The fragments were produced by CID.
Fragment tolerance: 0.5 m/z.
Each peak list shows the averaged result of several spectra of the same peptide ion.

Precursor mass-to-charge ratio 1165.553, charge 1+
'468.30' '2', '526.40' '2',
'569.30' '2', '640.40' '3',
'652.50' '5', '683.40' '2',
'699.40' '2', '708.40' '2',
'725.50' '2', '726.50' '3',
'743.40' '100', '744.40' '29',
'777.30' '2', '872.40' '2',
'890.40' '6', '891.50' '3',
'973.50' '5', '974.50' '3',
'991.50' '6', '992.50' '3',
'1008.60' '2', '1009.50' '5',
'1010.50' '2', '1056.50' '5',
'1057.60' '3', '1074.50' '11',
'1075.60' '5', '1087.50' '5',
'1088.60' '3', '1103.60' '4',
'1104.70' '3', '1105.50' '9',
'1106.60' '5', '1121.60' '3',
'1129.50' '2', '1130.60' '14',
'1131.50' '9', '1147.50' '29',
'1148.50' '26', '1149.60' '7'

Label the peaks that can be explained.
y6 (743.40), parent-H2O (1147.50), y6 13C (744.40), b9-H2O (973.50), b9-H2O 13C (974.50)

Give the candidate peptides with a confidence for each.
HIGDGC[Carbamidomethyl]HLTR
Probability correct: 99%

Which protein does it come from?
Thiol S-methyltransferase TMT1B (Tmt1b, Q562C4), residues 197 to 206.

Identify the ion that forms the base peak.
The annotation at m/z 743.40 is y6, which stands for the last 6 residues (GCHLTR), charge 1+.

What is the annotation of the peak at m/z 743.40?
mz=743.40; ion=y6; description=the last 6 residues (GCHLTR), charge 1+